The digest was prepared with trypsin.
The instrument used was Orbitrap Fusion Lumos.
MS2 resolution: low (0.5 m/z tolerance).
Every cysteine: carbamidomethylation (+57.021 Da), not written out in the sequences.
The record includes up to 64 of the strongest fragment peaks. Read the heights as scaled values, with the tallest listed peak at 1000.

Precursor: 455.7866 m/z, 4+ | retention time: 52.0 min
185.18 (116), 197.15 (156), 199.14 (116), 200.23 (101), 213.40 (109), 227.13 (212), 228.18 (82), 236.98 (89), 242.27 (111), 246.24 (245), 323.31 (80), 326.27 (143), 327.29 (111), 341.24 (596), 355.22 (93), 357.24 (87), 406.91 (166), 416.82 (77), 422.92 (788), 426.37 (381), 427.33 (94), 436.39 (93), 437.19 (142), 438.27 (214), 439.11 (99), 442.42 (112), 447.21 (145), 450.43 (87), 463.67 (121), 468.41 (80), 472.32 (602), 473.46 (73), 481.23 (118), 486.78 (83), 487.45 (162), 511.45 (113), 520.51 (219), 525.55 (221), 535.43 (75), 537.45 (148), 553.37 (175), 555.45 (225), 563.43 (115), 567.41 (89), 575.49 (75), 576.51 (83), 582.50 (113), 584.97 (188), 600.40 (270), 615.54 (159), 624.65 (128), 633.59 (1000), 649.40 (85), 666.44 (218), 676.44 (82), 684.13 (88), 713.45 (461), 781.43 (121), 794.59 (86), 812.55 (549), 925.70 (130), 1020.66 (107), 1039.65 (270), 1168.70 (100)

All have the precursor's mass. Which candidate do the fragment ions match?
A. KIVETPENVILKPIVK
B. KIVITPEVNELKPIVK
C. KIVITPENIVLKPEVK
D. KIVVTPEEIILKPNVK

C (KIVITPENIVLKPEVK). The b and y ion matches total 7 for A, 15 for B, 24 for C and 7 for D.

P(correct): 0.99
Peak labels: b2 at 242.27; y2 at 246.24; b3-H2O at 323.31; b3 at 341.24; y3-H2O or y6++ at 357.24; y7++ at 406.91; y11+++ at 422.92; a4 at 426.37; b4-H2O at 436.39; y8++ at 463.67; y4 at 472.32; y4 isotope at 473.46; y9-H2O++ at 511.45; y9++ at 520.51; b5-H2O at 537.45; b5 at 555.45; y10++ at 584.97; y5 at 600.40; y11++ at 633.59; y12++ at 684.13; y6 at 713.45; b7 at 781.43; y7-H2O at 794.59; y7 at 812.55; y8 at 925.70; y9 at 1039.65; y10 at 1168.70